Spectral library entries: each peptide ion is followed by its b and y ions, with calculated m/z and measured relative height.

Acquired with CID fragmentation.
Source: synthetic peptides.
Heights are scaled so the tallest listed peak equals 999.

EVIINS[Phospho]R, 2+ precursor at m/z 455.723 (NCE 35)
  175.119|90 <y1>
  229.118|190 <b2>
  285.126|40 <y4^2+>
  341.668|719 <y5^2+>
  342.117|999 <y2>
  391.202|60 <y6^2+>
  569.329|609 <b5>
  682.328|240 <y5>
  736.328|60 <b6>
  781.397|40 <y6>

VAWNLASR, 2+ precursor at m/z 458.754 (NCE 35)
  171.113|220 <b2>
  175.119|70 <y1>
  262.151|200 <y2>
  333.188|500 <y3>
  357.192|130 <b3>
  373.701|999 <y6^2+>
  409.219|160 <y7^2+>
  446.272|400 <y4>
  471.235|50 <b4>
  560.315|390 <y5>
  584.319|150 <b5>
  655.356|100 <b6>
  742.388|20 <b7>
  746.394|899 <y6>
  817.432|100 <y7>

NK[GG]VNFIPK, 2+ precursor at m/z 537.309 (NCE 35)
  244.166|619 <y2>
  252.663|40 <y4^2+>
  357.188|519 <b2>
  456.257|200 <b3>
  464.256|10 <b7^2+>
  480.287|360 <y7^2+>
  504.318|90 <y4>
  570.299|20 <b4>
  618.361|330 <y5>
  717.368|999 <b5>
  830.452|649 <b6>
  927.505|20 <b7>
  959.567|10 <y7>

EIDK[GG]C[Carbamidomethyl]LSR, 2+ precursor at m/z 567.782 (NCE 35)
  175.119|170 <y1>
  243.134|80 <b2>
  262.151|679 <y2>
  358.161|150 <b3>
  375.235|380 <y3>
  380.668|10 <b5^2+>
  389.205|689 <y5^2+>
  437.210|20 <b6^2+>
  446.719|959 <y6^2+>
  503.261|280 <y7^2+>
  535.266|999 <y4>
  600.299|70 <b4>
  760.329|50 <b5>
  777.404|240 <y5>
  873.413|160 <b6>
  892.431|589 <y6>
  960.445|150 <b7>

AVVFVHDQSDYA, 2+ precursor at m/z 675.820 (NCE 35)
  253.118|100 <y2>
  270.181|40 <b3>
  368.145|20 <y3>
  417.250|40 <b4>
  448.735|20 <b8^2+>
  455.177|30 <y4>
  492.251|20 <b9^2+>
  516.318|40 <b5>
  541.233|30 <y9^2+>
  549.764|150 <b10^2+>
  583.236|40 <y5>
  590.767|100 <y10^2+>
  631.296|999 <b11^2+>
  640.301|30 <y11^2+>
  653.377|70 <b6>
  698.263|20 <y6>
  768.404|20 <b7>
  835.322|70 <y7>
  896.462|140 <b8>
  934.390|50 <y8>
  983.495|90 <b9>
  1081.458|140 <y9>
  1098.521|500 <b10>
  1180.527|70 <y10>

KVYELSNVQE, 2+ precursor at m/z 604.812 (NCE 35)
  228.171|64 <b2>
  276.119|354 <y2>
  317.184|21 <b5^2+>
  360.700|11 <b6^2+>
  375.187|107 <y3>
  391.234|150 <b3>
  417.721|43 <b7^2+>
  467.256|365 <b8^2+>
  489.230|258 <y4>
  520.277|258 <b4>
  531.285|935 <b9^2+>
  576.262|774 <y5>
  633.361|999 <b5>
  689.346|183 <y6>
  720.393|344 <b6>
  818.389|129 <y7>
  834.436|333 <b7>
  933.504|999 <b8>
  981.452|64 <y8>
  1061.563|644 <b9>

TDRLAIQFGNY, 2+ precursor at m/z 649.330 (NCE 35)
  217.082|10 <b2>
  279.156|20 <b5^2+>
  296.124|20 <y2>
  353.146|20 <y3>
  373.183|20 <b3>
  486.267|30 <b4>
  500.214|150 <y4>
  501.772|170 <b9^2+>
  541.293|50 <y9^2+>
  557.304|50 <b5>
  558.793|999 <b10^2+>
  628.273|130 <y5>
  670.388|140 <b6>
  741.357|40 <y6>
  798.447|180 <b7>
  812.394|10 <y7>
  945.515|90 <b8>
  1002.537|280 <b9>
  1116.580|100 <b10>

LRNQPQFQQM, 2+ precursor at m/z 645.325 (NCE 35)
  270.192|80 <b2>
  278.117|120 <y2>
  369.206|10 <b6^2+>
  384.235|40 <b3>
  406.175|60 <y3>
  442.741|50 <b7^2+>
  506.770|160 <b8^2+>
  512.294|709 <b4>
  553.244|589 <y4>
  570.799|999 <b9^2+>
  588.783|50 <y9^2+>
  609.347|120 <b5>
  681.302|30 <y5>
  737.405|280 <b6>
  778.355|549 <y6>
  884.474|400 <b7>
  906.414|20 <y7>
  1012.532|370 <b8>
  1020.457|60 <y8>
  1140.591|20 <b9>

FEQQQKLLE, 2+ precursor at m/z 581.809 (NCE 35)
  261.145|370 <y2>
  277.118|140 <b2>
  315.695|40 <y5^2+>
  374.229|60 <y3>
  379.724|10 <y6^2+>
  395.198|40 <b6^2+>
  405.177|100 <b3>
  443.753|280 <y7^2+>
  451.740|579 <b7^2+>
  502.324|190 <y4>
  508.275|999 <y8^2+>
  533.235|100 <b4>
  630.382|120 <y5>
  661.294|200 <b5>
  758.441|140 <y6>
  789.389|160 <b6>
  886.499|180 <y7>
  902.473|839 <b7>
  1015.557|500 <b8>

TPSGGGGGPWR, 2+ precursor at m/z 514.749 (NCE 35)
  175.119|50 <y1>
  199.108|170 <b2>
  286.140|50 <b3>
  315.161|30 <y6^2+>
  343.161|80 <b4>
  361.198|20 <y2>
  372.183|20 <y8^2+>
  400.183|40 <b5>
  415.699|210 <y9^2+>
  457.204|160 <b6>
  458.251|130 <y3>
  464.225|999 <y10^2+>
  572.294|150 <y5>
  629.315|210 <y6>
  686.337|260 <y7>
  743.358|330 <y8>
  830.390|539 <y9>
  854.379|30 <b10>
  927.443|20 <y10>

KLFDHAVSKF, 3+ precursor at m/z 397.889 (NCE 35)
  166.086|347 <y1>
  242.186|20 <b2>
  276.163|82 <y5^2+>
  294.181|41 <y2>
  321.174|367 <b5^2+>
  344.692|326 <y6^2+>
  356.692|184 <b6^2+>
  381.213|387 <y3>
  389.255|224 <b3>
  406.227|41 <b7^2+>
  449.743|143 <b8^2+>
  475.740|449 <y8^2+>
  480.282|367 <y4>
  504.282|224 <b4>
  513.790|510 <b9^2+>
  532.282|999 <y9^2+>
  551.319|347 <y5>
  641.341|82 <b5>
  803.405|41 <y7>
  811.446|20 <b7>
  898.478|41 <b8>